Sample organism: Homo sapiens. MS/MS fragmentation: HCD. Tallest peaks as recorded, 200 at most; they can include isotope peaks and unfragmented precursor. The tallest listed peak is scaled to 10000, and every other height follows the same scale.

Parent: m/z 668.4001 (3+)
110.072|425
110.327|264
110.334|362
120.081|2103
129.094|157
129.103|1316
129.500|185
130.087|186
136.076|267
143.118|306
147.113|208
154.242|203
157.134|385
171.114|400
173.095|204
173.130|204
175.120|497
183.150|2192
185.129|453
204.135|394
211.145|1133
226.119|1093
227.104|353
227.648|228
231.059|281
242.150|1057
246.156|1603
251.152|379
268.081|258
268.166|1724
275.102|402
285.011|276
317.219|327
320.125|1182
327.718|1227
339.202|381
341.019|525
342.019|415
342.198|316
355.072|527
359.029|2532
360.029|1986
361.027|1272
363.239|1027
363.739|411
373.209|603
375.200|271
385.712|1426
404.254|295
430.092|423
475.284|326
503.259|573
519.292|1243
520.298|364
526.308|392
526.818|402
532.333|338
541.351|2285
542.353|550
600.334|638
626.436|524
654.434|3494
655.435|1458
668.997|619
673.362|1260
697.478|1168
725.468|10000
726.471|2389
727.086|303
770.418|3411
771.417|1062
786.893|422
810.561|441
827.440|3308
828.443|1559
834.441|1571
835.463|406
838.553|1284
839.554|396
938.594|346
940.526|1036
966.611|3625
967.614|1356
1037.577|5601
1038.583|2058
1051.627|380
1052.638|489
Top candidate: RSALLLALQPLGPGLQEAR
Estimated probability: 0.99
Modified residues: none
Molecular formula: C89H155N27O25
Share of listed intensity explained: 72%
Bonds covered: 13 of 18
Protein: Dead end protein homolog 1 (DND1, Q8IYX4)
Location: 151-169
Protein's organism: Homo sapiens
Measured neutral mass: 2002.178 Da
Marked peaks:
175.12 y1 +R
246.16 y2 +A
375.20 y3 +E
503.26 y4 +Q
673.36 y6 +GL
770.42 y7 +P
385.71 y7++
827.44 y8 +G
940.53 y9 +L
1037.58 y10 +P
519.29 y10++
541.35 b5
654.43 b6 +L
327.72 b6++
725.47 b7 +A
363.24 b7++
838.55 b8 +L
966.61 b9 +Q
532.33 b10++ +P
626.44 a6
697.48 a7
810.56 a8
143.12 int. LG-CO
157.13 int. AL-CO
171.11 int. LG
183.15 int. PL-CO
185.13 int. AL
211.15 int. PL
226.12 int. QP
242.15 int. LQ
268.17 int. PLG
339.20 int. LQP
363.74 b7++ isotope
542.35 b5 isotope
655.44 b6 isotope
726.47 b7 isotope
771.42 y7 isotope
828.44 y8 isotope
839.55 b8 isotope
967.61 b9 isotope
1038.58 y10 isotope